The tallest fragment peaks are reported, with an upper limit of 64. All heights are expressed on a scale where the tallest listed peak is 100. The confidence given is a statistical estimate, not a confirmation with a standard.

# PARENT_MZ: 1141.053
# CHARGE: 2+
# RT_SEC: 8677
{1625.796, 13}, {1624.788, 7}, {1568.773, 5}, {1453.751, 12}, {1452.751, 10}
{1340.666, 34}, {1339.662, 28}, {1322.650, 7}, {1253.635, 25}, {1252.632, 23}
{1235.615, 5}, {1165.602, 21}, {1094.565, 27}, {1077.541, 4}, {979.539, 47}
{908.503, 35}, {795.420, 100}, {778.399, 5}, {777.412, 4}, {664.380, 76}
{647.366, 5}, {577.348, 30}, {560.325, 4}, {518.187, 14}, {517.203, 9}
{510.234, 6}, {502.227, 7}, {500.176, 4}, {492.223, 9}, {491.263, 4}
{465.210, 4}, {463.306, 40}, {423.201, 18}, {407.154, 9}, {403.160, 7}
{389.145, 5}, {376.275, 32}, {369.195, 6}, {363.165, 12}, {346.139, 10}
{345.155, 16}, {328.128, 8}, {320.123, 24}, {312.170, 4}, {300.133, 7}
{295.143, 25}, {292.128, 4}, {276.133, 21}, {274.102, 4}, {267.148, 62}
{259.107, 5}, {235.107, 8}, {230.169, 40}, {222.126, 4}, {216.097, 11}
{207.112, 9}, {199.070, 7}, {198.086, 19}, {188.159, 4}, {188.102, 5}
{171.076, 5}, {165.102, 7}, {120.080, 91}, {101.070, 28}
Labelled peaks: 376.275 (y1 +K(tmt)) | 463.306 (y2 +S) | 577.348 (y3 +N) | 664.380 (y4 +S) | 795.420 (y5 +M) | 908.503 (y6 +I) | 979.539 (y7 +A) | 1094.565 (y8 +D) | 1165.602 (y9 +A) | 1252.632 (y10 +S) | 1339.662 (y11 +S) | 1452.751 (y12 +L) | 1624.788 (y14 +GD) | 295.143 (b2 +FF) | 423.201 (b3 +Q) | 510.234 (b4 +S) | 560.325 (y3-NH3) | 777.412 (y5-H2O) | 778.399 (y5-NH3) | 1077.541 (y8-NH3) | 1235.615 (y10-NH3) | 1322.650 (y11-NH3) | 492.223 (b4-H2O) | 267.148 (a2) | 188.102 (int. QS-CO) | 198.086 (int. QS-H2O) | 207.112 (int. SF-CO) | 216.097 (int. QS) | 235.107 (int. SF) | 274.102 (int. SAD) | 276.133 (int. FQ) | 292.128 (int. SFG) | 320.123 (int. FGD) | 345.155 (int. FQS-H2O) | 363.165 (int. FQS) | 407.154 (int. SFGD) | 101.070 (imm Q) | 120.080 (imm F) | 230.169 (whole tag) | 1253.635 (y10 isotope) | 1340.666 (y11 isotope) | 1453.751 (y12 isotope)
Likeliest peptide: FFQSFGDLSSADAIMSNSK(tmt) (0.99)
Mods: a TMT 6/10/11-plex tag on K19; Chemical formula: C98[13C]4H154N23[15N]O33S; Share of listed intensity explained: 87%; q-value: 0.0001

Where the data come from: Taxon: Felis catus. Sample conditions: material: kidney cortex. The digesting enzyme was trypsin. Data were collected on Orbitrap Fusion Lumos.